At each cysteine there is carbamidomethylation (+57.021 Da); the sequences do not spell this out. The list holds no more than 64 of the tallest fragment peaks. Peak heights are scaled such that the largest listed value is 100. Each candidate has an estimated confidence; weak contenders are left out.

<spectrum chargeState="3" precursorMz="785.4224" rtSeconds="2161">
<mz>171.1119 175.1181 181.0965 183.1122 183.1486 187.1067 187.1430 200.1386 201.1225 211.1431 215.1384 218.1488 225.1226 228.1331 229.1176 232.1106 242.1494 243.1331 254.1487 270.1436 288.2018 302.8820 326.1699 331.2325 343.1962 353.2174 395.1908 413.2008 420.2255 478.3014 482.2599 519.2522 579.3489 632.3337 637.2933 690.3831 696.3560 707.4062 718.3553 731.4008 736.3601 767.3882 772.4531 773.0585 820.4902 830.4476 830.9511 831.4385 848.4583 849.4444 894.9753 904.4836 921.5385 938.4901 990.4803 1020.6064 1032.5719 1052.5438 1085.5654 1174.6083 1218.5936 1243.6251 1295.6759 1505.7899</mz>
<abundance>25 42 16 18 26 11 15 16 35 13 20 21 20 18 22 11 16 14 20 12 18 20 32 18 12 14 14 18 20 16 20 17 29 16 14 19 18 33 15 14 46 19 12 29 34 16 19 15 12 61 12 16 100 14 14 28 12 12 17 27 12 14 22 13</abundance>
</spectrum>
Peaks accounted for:
| m/z | ion |
|---|---|
| 218.1488 | y2 +AK |
| 331.2325 | y3 +L |
| 478.3014 | y4 +F |
| 579.3489 | y5 +T |
| 707.4062 | y6 +Q |
| 820.4902 | y7 +L |
| 921.5385 | y8 +T |
| 1020.6064 | y9 +V |
| 1505.7899 | y13 |
| 171.1119 | b2 +IG |
| 637.2933 | b6 |
| 736.3601 | b7 +V |
| 849.4444 | b8 +L |
| 1174.6083 | b11 +PLD |
| 200.1386 | y2-H2O |
| 201.1225 | y2-NH3 |
| 690.3831 | y6-NH3 |
| 718.3553 | b7-H2O |
| 831.4385 | b8-H2O |
| 183.1486 | internal LP-CO |
| 187.1430 | internal TL-CO |
| 211.1431 | internal LP |
| 215.1384 | internal TL |
| 229.1176 | internal LD |
| 242.1494 | internal LQ |
| 326.1699 | internal PLD |
| 343.1962 | internal TLQ |
ID: IGVDN(+0.98)HVLPLDCVTLQTFLAK (high)
Matched intensity: 54% | Backbone bonds with an ion: 13 of 20 | Stretches of unproven order: I1-G2, V3-H6, P9-D11, A20-K21

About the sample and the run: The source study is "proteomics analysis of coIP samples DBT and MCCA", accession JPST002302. The sample is from Mus musculus. Experimental condition: genotype: wild type; treatment: anti-MCCA antibody pull-down. Digestion: trypsin. These are HCD spectra acquired on Q Exactive.